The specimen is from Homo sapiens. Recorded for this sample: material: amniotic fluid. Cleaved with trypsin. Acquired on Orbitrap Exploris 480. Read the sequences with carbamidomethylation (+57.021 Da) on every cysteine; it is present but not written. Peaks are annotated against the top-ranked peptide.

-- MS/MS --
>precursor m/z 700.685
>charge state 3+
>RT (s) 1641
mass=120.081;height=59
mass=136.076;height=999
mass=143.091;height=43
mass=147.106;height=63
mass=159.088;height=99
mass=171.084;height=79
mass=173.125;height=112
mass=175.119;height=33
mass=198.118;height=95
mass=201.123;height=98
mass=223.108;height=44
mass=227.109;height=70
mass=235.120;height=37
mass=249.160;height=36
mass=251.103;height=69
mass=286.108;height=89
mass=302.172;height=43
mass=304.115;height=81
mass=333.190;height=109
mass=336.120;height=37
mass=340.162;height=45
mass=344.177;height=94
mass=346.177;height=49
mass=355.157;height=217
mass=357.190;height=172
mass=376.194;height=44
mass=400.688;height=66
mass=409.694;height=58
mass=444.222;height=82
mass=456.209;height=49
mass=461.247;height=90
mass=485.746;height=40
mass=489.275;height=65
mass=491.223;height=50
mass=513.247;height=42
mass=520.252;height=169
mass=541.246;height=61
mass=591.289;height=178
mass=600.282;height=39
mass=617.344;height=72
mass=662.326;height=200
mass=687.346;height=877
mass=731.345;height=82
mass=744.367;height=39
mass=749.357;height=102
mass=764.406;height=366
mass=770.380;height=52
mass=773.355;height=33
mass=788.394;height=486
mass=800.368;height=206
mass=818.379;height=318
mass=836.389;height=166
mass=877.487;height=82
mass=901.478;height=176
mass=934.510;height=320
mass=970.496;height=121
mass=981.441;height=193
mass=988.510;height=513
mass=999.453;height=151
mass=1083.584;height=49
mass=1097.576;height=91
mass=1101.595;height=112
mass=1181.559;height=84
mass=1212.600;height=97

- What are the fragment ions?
  Y immonium = 136.076 | internal-LS = 201.123 | internal-SY-CO = 223.108 | internal-SY = 251.103 | internal-SLT = 302.172 | y2 = 333.190 | b3-NH3 = 340.162 | y5^2+ = 344.177 | b3 = 357.190 | b8-H2O^2+ = 409.694 | y3-NH3 = 444.222 | internal-TPEQ = 456.209 | y3 = 461.247 | b9-H2O^2+ = 491.223 | b4 = 520.252 | b5 = 591.289 | b11^2+ = 600.282 | b6 = 662.326 | y5 = 687.346 | b7-H2O = 731.345 | b7 = 749.357 | y6-H2O = 770.380 | y6 = 788.394 | b8-H2O = 818.379 | b8 = 836.389 | y7 = 901.478 | y8-H2O = 970.496 | b9-H2O = 981.441 | y8 = 988.510 | b9 = 999.453 | y9-H2O = 1083.584 | y9 = 1101.595 | b11-H2O = 1181.559

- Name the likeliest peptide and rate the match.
    NNKYAASSYLSLTPEQWK (0.99)

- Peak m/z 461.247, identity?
  m/z 461.247, ion y3, the last 3 residues (QWK), charge 1+.